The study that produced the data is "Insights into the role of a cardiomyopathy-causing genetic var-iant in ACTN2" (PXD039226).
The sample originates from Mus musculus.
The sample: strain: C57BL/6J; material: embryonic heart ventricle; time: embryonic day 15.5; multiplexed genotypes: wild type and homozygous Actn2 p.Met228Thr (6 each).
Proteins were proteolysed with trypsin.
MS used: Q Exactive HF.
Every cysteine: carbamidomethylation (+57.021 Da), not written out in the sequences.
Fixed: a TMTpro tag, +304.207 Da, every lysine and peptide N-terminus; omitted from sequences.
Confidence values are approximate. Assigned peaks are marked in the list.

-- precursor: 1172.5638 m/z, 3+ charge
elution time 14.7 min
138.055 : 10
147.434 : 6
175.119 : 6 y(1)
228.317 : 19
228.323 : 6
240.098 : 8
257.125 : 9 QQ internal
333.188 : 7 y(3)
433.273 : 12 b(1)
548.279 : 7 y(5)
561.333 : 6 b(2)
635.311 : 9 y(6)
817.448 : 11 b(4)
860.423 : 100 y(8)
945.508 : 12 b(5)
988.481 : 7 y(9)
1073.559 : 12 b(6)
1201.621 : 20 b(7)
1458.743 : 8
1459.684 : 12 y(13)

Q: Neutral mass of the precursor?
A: Result 3514.670 Da; calc: (m/z − 1.00728) × 3.

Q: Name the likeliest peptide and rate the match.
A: QQQQQQQQQQSQQQSQQQQPQSSQGTR, probability 0.99

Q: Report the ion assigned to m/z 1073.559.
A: m/z 1073.559 represents b(6), namely the first 6 residues (QQQQQQ), charge 1+.

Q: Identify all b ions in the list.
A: b1, b2, b4, b5, b6 and b7.

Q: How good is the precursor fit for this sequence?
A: Computed m/z 1172.5679, giving -3.5 ppm error.

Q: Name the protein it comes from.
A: Protein kinase C binding protein 1 (Zmynd8, Q80Y82), residues 870 to 896.